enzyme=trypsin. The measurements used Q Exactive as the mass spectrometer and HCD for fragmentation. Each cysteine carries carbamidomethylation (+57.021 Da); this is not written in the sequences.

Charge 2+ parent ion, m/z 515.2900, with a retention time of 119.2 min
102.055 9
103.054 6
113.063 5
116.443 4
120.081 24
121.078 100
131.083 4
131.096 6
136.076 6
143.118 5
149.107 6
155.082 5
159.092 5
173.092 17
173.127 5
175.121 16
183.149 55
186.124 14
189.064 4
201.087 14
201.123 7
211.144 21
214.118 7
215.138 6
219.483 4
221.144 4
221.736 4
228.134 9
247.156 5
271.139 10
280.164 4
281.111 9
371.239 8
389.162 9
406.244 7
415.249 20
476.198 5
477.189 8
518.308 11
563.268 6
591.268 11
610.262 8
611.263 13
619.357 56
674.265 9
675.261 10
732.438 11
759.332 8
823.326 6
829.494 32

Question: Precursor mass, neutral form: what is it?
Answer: Applying (m/z − 1.00728) × 2 yields 1028.565 Da.

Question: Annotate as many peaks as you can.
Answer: 619.357 (y5); 829.494 (y7); 120.081 (immonium F); 415.249 (y7^2); 173.092 (a2); 175.121 (y1); 201.087 (b2); 518.308 (y4); 732.438 (y6); 102.055 (immonium E); 371.239 (y3); 406.244 (y7-H2O^2)

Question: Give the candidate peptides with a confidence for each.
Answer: AEPITFPVR - very high

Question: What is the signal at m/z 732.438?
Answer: Identity of m/z 732.438: y6 - the last 6 residues (ITFPVR), charge 1+.